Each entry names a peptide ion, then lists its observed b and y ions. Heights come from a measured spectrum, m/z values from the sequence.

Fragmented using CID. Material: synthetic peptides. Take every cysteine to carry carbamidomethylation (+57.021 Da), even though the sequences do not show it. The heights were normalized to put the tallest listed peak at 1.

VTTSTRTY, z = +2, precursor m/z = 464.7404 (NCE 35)
182.081  0.13 y1
201.123  0.33 b2
283.129  0.08 y2
302.171  0.03 b3
364.682  0.22 y6 2+
374.203  0.16 b7 2+
389.203  0.03 b4
415.206  0.06 y7 2+
439.230  0.10 y3
490.251  0.02 b5
540.278  0.16 y4
627.310  0.21 y5
646.352  0.10 b6
728.357  1.00 y6
747.400  0.20 b7
829.405  0.08 y7

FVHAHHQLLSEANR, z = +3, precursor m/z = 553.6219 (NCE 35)
247.144  0.05 b2
360.199  0.16 y3
365.183  0.09 b6 2+
384.203  0.20 b3
429.212  0.82 b7 2+
455.240  0.09 b4
465.754  0.42 y8 2+
485.754  0.71 b8 2+
489.242  0.18 y4
534.283  0.42 y9 2+
542.296  0.60 b9 2+
576.274  1.00 y5
585.812  0.13 b10 2+
592.299  0.15 b5
602.813  0.22 y10 2+
638.331  0.31 y11 2+
650.333  0.11 b11 2+
685.852  0.04 b12 2+
689.358  0.75 y6
706.861  0.73 y12 2+
729.358  0.24 b6
742.873  0.04 b13 2+
756.395  0.04 y13 2+
802.442  0.45 y7
857.417  0.02 b7
930.500  0.11 y8
1067.559  0.04 y9

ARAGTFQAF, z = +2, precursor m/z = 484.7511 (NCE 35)
166.086  0.34 y1
228.146  0.05 b2
237.123  0.33 y2
356.204  0.01 b4
365.182  0.06 y3
366.693  0.13 b7 2+
402.212  1.00 b8 2+
457.252  0.05 b5
512.250  0.04 y4
604.320  0.10 b6
732.379  0.48 b7
741.357  0.10 y7
803.416  0.59 b8

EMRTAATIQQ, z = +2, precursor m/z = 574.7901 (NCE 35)
261.090  0.02 b2
275.135  0.35 y2
330.660  0.01 b6 2+
381.184  0.04 b7 2+
388.219  0.22 y3
417.191  0.06 b3
437.726  0.13 b8 2+
444.749  0.04 y8 2+
489.267  0.20 y4
501.755  0.94 b9 2+
510.269  0.13 y9 2+
518.239  0.09 b4
560.304  0.18 y5
589.276  0.24 b5
631.341  0.03 y6
660.313  0.31 b6
732.389  0.05 y7
761.361  0.39 b7
874.445  0.97 b8
888.490  0.14 y8
1002.504  1.00 b9
1019.530  0.02 y9

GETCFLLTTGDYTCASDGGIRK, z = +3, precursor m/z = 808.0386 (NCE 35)
265.674  0.01 y5 2+
288.119  0.01 b3
402.222  0.02 y8 2+
448.150  0.03 b4
482.237  0.05 y9 2+
530.341  0.15 y5
532.761  0.03 y10 2+
595.218  0.06 b5
614.293  0.09 y11 2+
645.368  0.03 y6
671.806  0.08 y12 2+
700.317  0.62 y13 2+
708.302  0.15 b6
732.400  0.05 y7
750.841  0.53 y14 2+
801.365  0.29 y15 2+
821.386  0.09 b7
857.907  1.00 y16 2+
914.449  0.74 y17 2+
922.434  0.07 b8
963.468  0.02 y9
987.983  0.71 y18 2+
1023.482  0.08 b9
1064.515  0.02 y10
1067.998  0.36 y19 2+
1080.503  0.04 b10
1118.522  0.28 y20 2+
1138.502  0.02 b21 2+
1227.579  0.02 y11

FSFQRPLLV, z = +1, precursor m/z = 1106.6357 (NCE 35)
441.307  0.08 y4
510.235  0.09 b4
597.408  0.05 y5
666.336  1.00 b5
725.467  0.05 y6
763.389  0.03 b6
872.535  0.08 y7
876.473  0.13 b7
959.567  0.03 y8
989.557  0.71 b8

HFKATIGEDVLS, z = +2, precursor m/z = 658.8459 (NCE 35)
219.134  0.02 y2
285.135  0.11 b2
318.202  0.01 y3
413.230  0.04 b3
433.229  0.04 y4
442.735  0.09 b8 2+
484.267  0.09 b4
500.248  0.30 b9 2+
516.782  0.04 y10 2+
549.783  0.60 b10 2+
562.272  0.03 y5
585.314  0.08 b5
590.316  0.03 y11 2+
606.325  1.00 b11 2+
619.293  0.04 y6
698.398  0.17 b6
732.377  0.04 y7
755.420  0.03 b7
833.425  0.02 y8
884.462  0.13 b8
904.462  0.01 y9
999.489  0.10 b9
1032.557  0.10 y10
1098.558  0.16 b10
1179.626  0.06 y11

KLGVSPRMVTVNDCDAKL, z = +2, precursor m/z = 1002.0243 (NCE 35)
331.234  0.05 y3
398.276  0.02 b4
446.261  0.01 y4
485.308  0.02 b5
582.361  0.02 b6
606.292  0.18 y5
641.869  0.02 b12 2+
699.382  0.08 b13 2+
721.319  0.04 y6
738.462  0.04 b7
759.874  0.02 y13 2+
779.397  0.04 b14 2+
803.390  0.03 y14 2+
835.361  0.12 y7
836.911  0.67 b15 2+
852.924  0.04 y15 2+
869.503  0.05 b8
872.429  0.36 b16 2+
881.435  0.21 y16 2+
934.430  0.04 y8
936.477  1.00 b17 2+
937.977  0.25 y17 2+
968.571  0.16 b9
1035.478  0.08 y9
1069.619  0.04 b10
1134.546  0.02 y10
1168.687  0.18 b11
1265.586  0.03 y11
1282.730  0.08 b12
1397.757  0.45 b13
1518.740  0.06 y13
1557.788  0.01 b14
1605.772  0.06 y14
1672.815  0.20 b15
1743.852  0.09 b16
1761.862  0.02 y16

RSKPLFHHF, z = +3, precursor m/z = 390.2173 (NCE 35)
166.086  0.19 y1
220.606  0.02 y3 2+
235.148  0.04 b4 2+
244.140  0.03 b2
291.690  0.15 b5 2+
294.140  0.02 y4 2+
303.145  0.24 y2
365.224  0.05 b6 2+
372.235  0.24 b3
399.208  0.07 y6 2+
433.753  1.00 b7 2+
440.204  0.06 y3
463.256  0.01 y7 2+
502.283  0.85 b8 2+
506.772  0.10 y8 2+
582.372  0.01 b5
587.273  0.16 y4
700.357  0.04 y5
729.441  0.02 b6
797.409  0.02 y6
866.500  0.03 b7

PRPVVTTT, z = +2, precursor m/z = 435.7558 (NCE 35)
221.113  0.31 y2
254.161  0.34 b2
275.179  0.05 b5 2+
322.161  0.21 y3
325.703  0.10 b6 2+
376.227  0.81 b7 2+
421.229  0.05 y4
450.282  0.16 b4
549.351  1.00 b5
617.350  0.31 y6
650.398  0.73 b6
751.446  0.47 b7

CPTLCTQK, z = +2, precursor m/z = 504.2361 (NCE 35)
147.113  0.03 y1
258.091  0.42 b2
275.171  0.04 y2
325.171  0.03 y5 2+
359.138  0.18 b3
376.219  0.43 y3
424.221  0.52 y7 2+
472.222  0.19 b4
536.250  1.00 y4
632.253  0.09 b5
649.334  0.42 y5
733.301  0.15 b6
750.381  0.97 y6
847.434  0.16 y7
861.359  0.12 b7